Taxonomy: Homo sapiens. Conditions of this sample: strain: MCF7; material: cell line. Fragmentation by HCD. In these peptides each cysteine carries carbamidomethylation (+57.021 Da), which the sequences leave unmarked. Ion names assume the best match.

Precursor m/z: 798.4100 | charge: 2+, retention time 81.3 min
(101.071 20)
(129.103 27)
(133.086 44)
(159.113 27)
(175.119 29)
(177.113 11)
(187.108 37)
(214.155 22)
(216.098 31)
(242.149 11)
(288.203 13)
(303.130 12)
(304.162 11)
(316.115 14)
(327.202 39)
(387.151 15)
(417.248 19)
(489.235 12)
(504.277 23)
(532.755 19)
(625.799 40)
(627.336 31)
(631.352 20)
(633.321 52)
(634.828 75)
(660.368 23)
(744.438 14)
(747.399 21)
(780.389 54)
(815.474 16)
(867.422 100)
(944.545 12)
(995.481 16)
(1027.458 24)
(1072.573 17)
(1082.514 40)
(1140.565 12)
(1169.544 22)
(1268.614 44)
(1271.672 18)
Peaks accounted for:
y1	175.119
y2	304.162
y3	417.248
y5	633.321
y6	780.389
y7	867.422
y8	995.481
y9	1082.514
y10	1169.544
y11	1268.614
y8-H2O²⁺	489.235
y9-H2O²⁺	532.755
y11-H2O²⁺	625.799
VS-CO internal	159.113
VS internal	187.108
SQ internal	216.098
SSQ internal	303.130
imm. Q	101.071
Proposed peptide: AQKVSSQSFSEIER, confident, 99%
Error: +6.5 ppm
Matched intensity: 54%
Cleavages seen: 10 of 13
Protein's organism: Homo sapiens
Measured neutral mass: 1594.805 Da
Residues whose order the peaks leave open: A1-K3, S10-E11